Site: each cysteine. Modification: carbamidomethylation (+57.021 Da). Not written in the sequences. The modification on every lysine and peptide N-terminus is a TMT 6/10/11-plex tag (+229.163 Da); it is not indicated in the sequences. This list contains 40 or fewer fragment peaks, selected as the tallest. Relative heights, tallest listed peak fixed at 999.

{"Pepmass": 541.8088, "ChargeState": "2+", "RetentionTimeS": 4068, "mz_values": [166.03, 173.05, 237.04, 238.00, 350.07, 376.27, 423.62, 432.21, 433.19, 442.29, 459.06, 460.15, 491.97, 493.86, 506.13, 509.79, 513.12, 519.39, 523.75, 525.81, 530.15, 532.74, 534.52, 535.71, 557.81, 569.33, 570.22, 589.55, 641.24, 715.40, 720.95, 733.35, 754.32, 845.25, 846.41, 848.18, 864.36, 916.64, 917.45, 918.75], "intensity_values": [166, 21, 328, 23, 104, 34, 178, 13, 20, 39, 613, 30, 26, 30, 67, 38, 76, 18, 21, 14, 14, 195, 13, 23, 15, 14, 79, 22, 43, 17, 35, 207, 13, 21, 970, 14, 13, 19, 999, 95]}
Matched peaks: 166.03 y1 | 237.04 y2 | 350.07 y3 | 442.29 b2 | 513.12 y4 | 532.74 precursor-H2O^2 | 570.22 b3 | 641.24 y5 | 733.35 b4 | 846.41 b5 | 917.45 b6
Best match: VIQYLAM[Oxidation]
Est. probability: 0.99
Calculated mass: 1081.6045 Da
Error: -1.3 ppm
Explained intensity: 69%
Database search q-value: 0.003
Measured neutral mass: 1081.603 Da
Cleavage: one end was not made by the enzyme

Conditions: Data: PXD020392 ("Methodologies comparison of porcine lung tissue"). The material is from Sus scrofa domesticus. Experimental condition: material: lung tissue; tmt mix: control and hydrogen sulfide inhalation lung samples; fraction: fraction 4. The proteins had been digested by trypsin. Note that the data were acquired on Orbitrap Fusion Lumos with CID fragmentation. Fragments were measured at unit resolution, so match them within 0.5 m/z.